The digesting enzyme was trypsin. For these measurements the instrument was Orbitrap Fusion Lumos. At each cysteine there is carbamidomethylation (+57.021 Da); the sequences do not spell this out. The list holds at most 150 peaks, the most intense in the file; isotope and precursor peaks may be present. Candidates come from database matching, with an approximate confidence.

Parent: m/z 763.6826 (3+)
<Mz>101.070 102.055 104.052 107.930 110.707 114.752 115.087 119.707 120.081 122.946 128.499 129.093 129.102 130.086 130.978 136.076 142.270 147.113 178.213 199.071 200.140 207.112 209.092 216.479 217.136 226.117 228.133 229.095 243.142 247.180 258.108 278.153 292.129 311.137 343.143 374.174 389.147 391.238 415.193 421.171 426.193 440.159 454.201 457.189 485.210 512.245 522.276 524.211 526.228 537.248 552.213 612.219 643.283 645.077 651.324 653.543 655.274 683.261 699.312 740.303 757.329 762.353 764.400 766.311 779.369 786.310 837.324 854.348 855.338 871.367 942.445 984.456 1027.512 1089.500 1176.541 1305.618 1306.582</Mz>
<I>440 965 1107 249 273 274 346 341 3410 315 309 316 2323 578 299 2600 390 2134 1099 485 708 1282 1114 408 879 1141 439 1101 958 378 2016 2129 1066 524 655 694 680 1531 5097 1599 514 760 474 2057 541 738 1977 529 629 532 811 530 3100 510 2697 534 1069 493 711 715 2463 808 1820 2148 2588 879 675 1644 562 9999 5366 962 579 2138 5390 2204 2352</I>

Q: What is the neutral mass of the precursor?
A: (m/z − 1.00728) × 3 = 2288.026 Da.

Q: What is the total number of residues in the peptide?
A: 19 residues long.

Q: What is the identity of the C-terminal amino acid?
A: K, lysine.

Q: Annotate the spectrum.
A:
- 101.070: Imm-Q
- 102.055: Imm-E
- 104.052: Imm-M
- 120.081: Imm-F
- 129.102: y1-H2O
- 130.086: y1-NH3
- 136.076: Imm-Y
- 147.113: y1
- 200.140: int(NL-CO)
- 226.117: b2-NH3
- 228.133: int(NL)
- 229.095: int(NN)
- 243.142: b2
- 258.108: int(QE)
- 278.153: y2
- 292.129: int(YQ)
- 311.137: int(FY)
- 343.143: int(PMN)
- 374.174: int(EMI)
- 389.147: int(QEM)
- 391.238: y3
- 415.193: b4
- 421.171: int(YQE)
- 457.189: int(PMNN)
- 512.245: b5
- 522.276: y4
- 526.228: int(SFYQ)
- 552.213: int(YQEM)
- 643.283: b6
- 651.324: y5
- 699.312: int(PMNNLE)
- 740.303: b7-NH3
- 757.329: b7
- 779.369: y6
- 854.348: b8-NH3
- 871.367: b8
- 942.445: y7
- 984.456: b9
- 1089.500: y8
- 1176.541: y9

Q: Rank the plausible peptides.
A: NKGDPMNNLESFYQEMIMK
Conf.: 0.99